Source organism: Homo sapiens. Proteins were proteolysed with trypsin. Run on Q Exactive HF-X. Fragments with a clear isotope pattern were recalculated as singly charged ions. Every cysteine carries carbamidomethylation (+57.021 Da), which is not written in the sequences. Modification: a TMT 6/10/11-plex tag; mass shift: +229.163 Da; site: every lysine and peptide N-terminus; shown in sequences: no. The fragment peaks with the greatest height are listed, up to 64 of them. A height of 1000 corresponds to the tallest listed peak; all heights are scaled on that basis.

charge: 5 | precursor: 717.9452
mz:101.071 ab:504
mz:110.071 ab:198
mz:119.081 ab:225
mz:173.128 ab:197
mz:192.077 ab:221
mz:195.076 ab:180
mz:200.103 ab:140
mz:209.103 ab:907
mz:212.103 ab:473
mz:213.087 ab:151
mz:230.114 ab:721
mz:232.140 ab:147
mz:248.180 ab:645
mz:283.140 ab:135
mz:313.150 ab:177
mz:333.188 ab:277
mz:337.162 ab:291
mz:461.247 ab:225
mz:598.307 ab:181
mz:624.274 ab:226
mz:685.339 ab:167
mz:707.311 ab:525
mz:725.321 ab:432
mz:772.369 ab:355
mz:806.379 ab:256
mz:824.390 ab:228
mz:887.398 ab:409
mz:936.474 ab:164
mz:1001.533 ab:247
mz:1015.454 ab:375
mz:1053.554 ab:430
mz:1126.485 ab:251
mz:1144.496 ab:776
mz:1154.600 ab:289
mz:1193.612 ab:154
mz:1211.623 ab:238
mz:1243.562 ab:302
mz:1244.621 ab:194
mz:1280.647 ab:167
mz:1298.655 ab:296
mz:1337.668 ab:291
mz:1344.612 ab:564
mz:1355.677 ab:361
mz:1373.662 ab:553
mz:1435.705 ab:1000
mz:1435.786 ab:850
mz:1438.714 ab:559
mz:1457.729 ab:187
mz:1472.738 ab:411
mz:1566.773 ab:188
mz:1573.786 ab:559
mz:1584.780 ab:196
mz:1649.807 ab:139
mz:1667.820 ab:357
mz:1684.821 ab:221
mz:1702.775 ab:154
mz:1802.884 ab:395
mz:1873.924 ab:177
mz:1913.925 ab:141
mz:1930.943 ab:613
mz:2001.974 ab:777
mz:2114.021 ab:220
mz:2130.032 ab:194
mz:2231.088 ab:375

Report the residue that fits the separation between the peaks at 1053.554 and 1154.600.
Measured gap 101.046 versus residue mass 101.048: a match to threonine (T).

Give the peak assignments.
y2 (232.14), y3 (333.19), y4 (461.25), y5 (598.31), y6 (685.34), y7 (772.37), y8 (887.40), y9 (1015.45), y10 (1144.50), y11 (1243.56), y12 (1344.61), b8 (1053.55), b9 (1154.60), b10 (1211.62), b11 (1298.66), b12 (1355.68), b14 (1584.78), b20 (2114.02), y10-H2O (1126.49), b7-H2O (936.47), b10-H2O (1193.61), b11-H2O (1280.65), b12-H2O (1337.67), b13-H2O (1438.71), b14-H2O (1566.77), b15-H2O (1667.82), int AGA (200.10), int GAT-H2O (212.10), int GAT (230.11), imm. Q (101.07), imm. H (110.07)

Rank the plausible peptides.
AHQTGETVTGSGTQTQAGATQTVEQDSSHQTGR
ID confidence: 99%

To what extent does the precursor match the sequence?
Theoretical m/z 717.9451; mass error +0.2 ppm.

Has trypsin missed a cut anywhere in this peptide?
None.

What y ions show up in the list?
y2, y3, y4, y5, y6, y7, y8, y9, y10, y11 and y12.

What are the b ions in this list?
b8, b9, b10, b11, b12, b14 and b20.